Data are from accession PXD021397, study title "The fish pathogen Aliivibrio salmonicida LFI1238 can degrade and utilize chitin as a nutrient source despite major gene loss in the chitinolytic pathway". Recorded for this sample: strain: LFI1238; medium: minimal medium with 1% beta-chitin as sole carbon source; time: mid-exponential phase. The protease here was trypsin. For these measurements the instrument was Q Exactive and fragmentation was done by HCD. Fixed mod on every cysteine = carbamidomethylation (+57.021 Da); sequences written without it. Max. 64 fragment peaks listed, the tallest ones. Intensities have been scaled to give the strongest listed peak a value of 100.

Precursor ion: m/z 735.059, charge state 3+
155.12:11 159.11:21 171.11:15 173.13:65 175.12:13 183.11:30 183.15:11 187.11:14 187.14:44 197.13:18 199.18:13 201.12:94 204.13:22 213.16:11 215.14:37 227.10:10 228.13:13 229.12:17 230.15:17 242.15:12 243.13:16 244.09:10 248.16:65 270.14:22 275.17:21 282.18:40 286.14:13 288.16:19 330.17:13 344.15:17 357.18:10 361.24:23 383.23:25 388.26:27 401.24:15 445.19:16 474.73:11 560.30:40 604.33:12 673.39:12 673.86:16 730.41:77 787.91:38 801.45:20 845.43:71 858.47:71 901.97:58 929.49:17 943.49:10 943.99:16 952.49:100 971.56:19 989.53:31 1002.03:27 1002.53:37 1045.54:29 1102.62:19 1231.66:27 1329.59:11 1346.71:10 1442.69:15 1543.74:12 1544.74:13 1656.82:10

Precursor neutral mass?
Multiplying (m/z − 1.00728) by 3 gives a neutral mass of 2202.155 Da.

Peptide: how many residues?
19 residues long.

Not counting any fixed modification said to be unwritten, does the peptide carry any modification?
None.

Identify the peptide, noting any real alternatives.
LSVTLDDIFNRPEVNELTK
Confidence: 99%
Other possibilities: none

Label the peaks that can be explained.
int SV-CO (159.11) | a2+ (173.13) | b2-H2O+ (183.11) | int SV (187.11) | int TL-CO (187.14) | int TL-H2O (197.13) | b2+ (201.12) | int TL (215.14) | int PE (227.10) | int LD (229.12) | y2-H2O+ (230.15) | int EL (243.13) | int NE (244.09) | y2+ (248.16) | int SVT-H2O (270.14) | b3-H2O+ (282.18) | int SVT (288.16) | int TLD (330.17) | int LDD (344.15) | int NEL (357.18) | y3+ (361.24) | b4-H2O+ (383.23) | b4+ (401.24) | int TLDD (445.19) | y5+ (604.33) | y11++ (673.86) | y12++ (730.41) | y13++ (787.91) | y14++ (845.43) | y15++ (901.97) | y8+ (929.49) | y16-H2O++ (943.49) | y16-NH3++ (943.99) | y16++ (952.49) | y17++ (1002.03) | y17++ M+1 (1002.53) | y18++ (1045.54) | y11+ (1346.71)